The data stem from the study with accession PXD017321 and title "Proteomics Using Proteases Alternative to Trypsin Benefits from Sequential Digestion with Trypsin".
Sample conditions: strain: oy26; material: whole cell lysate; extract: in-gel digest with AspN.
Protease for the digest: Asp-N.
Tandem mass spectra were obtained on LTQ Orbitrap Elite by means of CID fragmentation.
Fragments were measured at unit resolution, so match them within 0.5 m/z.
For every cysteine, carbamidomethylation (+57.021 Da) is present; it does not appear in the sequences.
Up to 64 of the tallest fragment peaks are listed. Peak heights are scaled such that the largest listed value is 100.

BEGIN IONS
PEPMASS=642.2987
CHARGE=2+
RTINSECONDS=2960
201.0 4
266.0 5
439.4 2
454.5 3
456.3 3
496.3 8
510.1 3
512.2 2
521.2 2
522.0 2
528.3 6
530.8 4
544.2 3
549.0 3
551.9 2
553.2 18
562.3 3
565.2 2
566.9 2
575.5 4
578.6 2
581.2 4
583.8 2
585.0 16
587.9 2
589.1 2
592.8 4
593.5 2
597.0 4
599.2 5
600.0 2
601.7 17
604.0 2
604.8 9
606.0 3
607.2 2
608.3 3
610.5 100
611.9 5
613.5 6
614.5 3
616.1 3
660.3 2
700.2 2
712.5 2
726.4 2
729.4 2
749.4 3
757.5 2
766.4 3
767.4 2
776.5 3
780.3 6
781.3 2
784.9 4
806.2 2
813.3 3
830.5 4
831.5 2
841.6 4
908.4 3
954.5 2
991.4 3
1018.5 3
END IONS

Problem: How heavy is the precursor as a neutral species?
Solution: (m/z − 1.00728) × 2 = 1282.583 Da.

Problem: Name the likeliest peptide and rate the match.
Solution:
1. DIM(ox)KRGLGMSC (confident, 99%)

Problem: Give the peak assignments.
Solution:
- 201.0: a2
- 266.0: y2
- 553.2: b10 2+
- 585.0: y10 2+
- 660.3: b5
- 780.3: y7
- 781.3: y7 iso1
- 813.3: b7-NH3
- 830.5: b7
- 831.5: b7 iso1
- 908.4: y8
- 1018.5: b9